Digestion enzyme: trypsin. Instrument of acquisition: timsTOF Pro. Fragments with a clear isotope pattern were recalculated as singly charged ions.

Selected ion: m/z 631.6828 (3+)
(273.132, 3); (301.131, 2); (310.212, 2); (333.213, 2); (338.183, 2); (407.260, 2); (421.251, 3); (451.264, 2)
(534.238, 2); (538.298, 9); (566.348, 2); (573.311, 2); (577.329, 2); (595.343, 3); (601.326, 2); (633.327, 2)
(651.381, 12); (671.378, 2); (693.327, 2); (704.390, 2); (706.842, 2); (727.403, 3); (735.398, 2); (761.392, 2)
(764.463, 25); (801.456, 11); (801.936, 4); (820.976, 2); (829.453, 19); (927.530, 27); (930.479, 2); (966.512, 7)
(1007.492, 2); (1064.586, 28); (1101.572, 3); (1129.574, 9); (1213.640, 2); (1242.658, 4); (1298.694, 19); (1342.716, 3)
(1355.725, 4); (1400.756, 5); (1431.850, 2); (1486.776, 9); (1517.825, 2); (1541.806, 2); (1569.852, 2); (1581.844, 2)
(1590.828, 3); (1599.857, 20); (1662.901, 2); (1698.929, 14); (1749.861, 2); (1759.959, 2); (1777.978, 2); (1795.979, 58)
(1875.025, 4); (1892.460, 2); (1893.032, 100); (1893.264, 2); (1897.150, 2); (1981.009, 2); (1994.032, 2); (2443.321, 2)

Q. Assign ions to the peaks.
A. y2 +YR at 338.183; y3 +I at 451.264; y4 +S at 538.298; y5 +I at 651.381; y6 +L at 764.463; y7 +Y at 927.530; y8 +H at 1064.586; y9(2+) +H at 601.326; y10 +P at 1298.694; y12 +ST at 1486.776; y13 +I at 1599.857; y14 +V at 1698.929; y15 +P at 1795.979; b4 at 407.260; b6 +ST at 595.343; b8 +PH at 829.453; b9 +H at 966.512; b10 +Y at 1129.574; b11 +L at 1242.658; y13-H2O at 1581.844; y15-H2O at 1777.978; b6-H2O at 577.329; a8 at 801.456; p at 1893.032; internal HY-CO at 273.132; internal HY at 301.131; internal PVI at 310.212

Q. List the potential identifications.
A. PPVISTPHHYLISIYR
Match probability: 99%
Other contenders: nothing close

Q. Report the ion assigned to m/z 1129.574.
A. m/z 1129.574 is labelled b10, which refers to the first 10 residues (PPVISTPHHY), charge 1+.

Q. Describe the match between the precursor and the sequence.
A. The computed m/z is 631.6842; the error is therefore -2.3 ppm.

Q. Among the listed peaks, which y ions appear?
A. y2, y3, y4, y5, y6, y7, y8, y9, y10, y12, y13, y14 and y15.